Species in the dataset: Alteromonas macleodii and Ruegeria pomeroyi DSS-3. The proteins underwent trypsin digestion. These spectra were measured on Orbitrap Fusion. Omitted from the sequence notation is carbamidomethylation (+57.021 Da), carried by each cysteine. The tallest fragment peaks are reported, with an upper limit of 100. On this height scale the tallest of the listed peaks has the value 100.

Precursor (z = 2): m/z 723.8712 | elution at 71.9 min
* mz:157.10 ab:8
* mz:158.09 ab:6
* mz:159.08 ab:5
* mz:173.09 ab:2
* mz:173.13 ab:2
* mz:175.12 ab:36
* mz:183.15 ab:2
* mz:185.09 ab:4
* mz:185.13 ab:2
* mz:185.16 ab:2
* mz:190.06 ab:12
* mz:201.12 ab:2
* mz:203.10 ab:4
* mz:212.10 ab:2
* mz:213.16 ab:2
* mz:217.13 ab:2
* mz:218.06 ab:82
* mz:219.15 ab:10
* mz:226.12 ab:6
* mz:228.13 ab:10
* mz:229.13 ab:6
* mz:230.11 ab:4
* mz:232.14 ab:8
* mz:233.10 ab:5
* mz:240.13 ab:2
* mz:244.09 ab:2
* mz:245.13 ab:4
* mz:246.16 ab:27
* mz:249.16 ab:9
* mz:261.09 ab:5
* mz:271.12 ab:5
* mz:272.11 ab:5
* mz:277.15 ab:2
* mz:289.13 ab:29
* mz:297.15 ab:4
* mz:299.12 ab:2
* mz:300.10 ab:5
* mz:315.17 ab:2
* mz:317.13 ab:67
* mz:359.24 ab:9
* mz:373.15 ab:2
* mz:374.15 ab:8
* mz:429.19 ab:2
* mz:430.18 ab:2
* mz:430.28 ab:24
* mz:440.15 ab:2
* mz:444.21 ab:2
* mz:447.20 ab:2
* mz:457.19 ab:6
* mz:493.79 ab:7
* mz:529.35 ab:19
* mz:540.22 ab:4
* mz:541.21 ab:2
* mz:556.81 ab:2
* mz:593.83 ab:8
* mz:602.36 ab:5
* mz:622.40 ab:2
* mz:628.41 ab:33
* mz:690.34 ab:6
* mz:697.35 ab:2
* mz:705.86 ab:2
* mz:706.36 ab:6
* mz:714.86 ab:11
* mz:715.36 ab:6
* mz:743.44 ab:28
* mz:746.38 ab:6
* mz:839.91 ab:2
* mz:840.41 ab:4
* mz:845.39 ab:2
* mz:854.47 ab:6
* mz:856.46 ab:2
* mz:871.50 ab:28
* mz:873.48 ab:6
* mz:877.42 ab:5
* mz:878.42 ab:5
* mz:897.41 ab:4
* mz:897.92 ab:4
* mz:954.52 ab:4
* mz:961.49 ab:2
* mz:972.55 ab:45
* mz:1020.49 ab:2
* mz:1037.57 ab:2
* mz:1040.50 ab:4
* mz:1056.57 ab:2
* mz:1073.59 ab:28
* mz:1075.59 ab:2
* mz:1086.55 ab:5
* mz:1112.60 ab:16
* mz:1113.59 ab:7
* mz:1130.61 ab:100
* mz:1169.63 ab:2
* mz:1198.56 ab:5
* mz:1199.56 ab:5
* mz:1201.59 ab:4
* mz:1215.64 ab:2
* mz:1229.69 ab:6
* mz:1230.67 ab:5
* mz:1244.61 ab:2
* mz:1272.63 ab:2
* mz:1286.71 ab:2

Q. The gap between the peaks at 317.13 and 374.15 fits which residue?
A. Observed difference: 57.02. Matching residue: glycine (G). Residue mass: 57.02.

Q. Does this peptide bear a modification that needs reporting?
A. None.

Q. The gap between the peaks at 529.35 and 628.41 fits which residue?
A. Gap 99.06: valine (V), residue mass 99.07.

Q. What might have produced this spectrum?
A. CGVGTTQDVVAIAR
Conf.: high
Competing matches: none

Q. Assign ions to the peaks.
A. 175.12 (y1); 246.16 (y2); 359.24 (y3); 430.28 (y4); 529.35 (y5); 628.41 (y6); 743.44 (y7); 871.50 (y8); 972.55 (y9); 1073.59 (y10); 1130.61 (y11); 1229.69 (y12); 1286.71 (y13); 218.06 (b2); 317.13 (b3); 374.15 (b4); 1201.59 (b12); 1272.63 (b13); 158.09 (y1-NH3); 229.13 (y2-NH3); 854.47 (y8-NH3); 1056.57 (y10-NH3); 1112.60 (y11-H2O); 1113.59 (y11-NH3); 556.81 (y11-H2O++); 299.12 (b3-H2O); 457.19 (b5-H2O); 190.06 (a2); 289.13 (a3); 714.86 (p-H2O++); 715.36 (p-NH3++); 157.10 (int GV); 159.08 (int GT); 185.09 (int TT-H2O); 185.13 (int AI); 203.10 (int TT); 212.10 (int TQ-H2O); 230.11 (int TQ); 244.09 (int QD); 315.17 (int GVGT); 444.21 (int TQDV)

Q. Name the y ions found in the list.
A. y1, y2, y3, y4, y5, y6, y7, y8, y9, y10, y11, y12 and y13.